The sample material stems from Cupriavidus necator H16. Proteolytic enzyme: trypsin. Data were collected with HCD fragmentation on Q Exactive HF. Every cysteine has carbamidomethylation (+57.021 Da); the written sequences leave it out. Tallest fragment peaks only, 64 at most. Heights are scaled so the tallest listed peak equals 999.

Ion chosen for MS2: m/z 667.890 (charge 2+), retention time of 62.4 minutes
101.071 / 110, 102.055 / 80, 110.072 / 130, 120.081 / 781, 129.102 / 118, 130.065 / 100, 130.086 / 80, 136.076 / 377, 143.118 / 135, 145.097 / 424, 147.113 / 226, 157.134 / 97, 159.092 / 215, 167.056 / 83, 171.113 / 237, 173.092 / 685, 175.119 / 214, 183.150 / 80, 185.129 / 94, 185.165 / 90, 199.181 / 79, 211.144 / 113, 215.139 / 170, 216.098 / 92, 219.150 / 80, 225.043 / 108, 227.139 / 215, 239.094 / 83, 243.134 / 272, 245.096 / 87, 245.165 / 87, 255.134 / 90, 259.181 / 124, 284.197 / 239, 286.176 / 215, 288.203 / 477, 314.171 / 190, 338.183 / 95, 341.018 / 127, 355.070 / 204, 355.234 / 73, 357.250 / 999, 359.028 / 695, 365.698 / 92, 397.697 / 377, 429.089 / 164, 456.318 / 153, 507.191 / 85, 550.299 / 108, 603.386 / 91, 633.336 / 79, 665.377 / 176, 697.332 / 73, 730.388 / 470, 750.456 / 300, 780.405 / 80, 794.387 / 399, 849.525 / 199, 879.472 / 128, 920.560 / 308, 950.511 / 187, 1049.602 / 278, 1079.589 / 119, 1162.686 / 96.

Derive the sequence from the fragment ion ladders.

The precursor, m/z 667.890 with charge state 2+, has neutral mass 1333.765 Da.

From the C-terminus, the y series, with water plus one proton (19.018) as its origin:
y1 147.113: +128.095 = K
y3 357.250: +210.137 = a gap, perhaps L/I + P
y4 456.318: +99.068 = V
y5 603.386: +147.068 = F
y6 750.456: +147.070 = F
y7 849.525: +99.069 = V
y8 920.560: +71.035 = A
y9 1049.602: +129.042 = E
y10 1162.686: +113.084 = L/I
Interval from the last y ion to the full peptide (MH+): 172.09 = a gap, perhaps A + T

Here is the b series, read from the N-terminus and starting from a proton (1.007):
b2 173.092: +172.085 = a gap, perhaps A + T
b3 286.176: +113.084 = L/I

These steps get as far as [172.085]LEAVFFV[210.137]K, leaving the gaps open. Each L may be isoleucine.

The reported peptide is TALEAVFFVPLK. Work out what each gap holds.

Gap 172.085 -> TA (172.085)
Gap 210.137 -> PL (210.137)
Peptide mass: 1333.765 Da (calculated).

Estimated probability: 99%
Matched peaks:
immonium E: 102.055
immonium F: 120.081
y1-H2O: 129.102
y1-NH3: 130.086
a2: 145.097
y1: 147.113
b2: 173.092
b3: 286.176
int. ALE: 314.171
y3: 357.250
y4: 456.318
y5: 603.386
y6: 750.456
y7: 849.525
y8: 920.560
y9: 1049.602
y10: 1162.686
Likely also present: VALVAVDFPVFR (2+, m/z 666.89): b2 171.113, y1 175.119, b3 284.197, y5 665.377, y6 780.405, y7 879.472, y8 950.511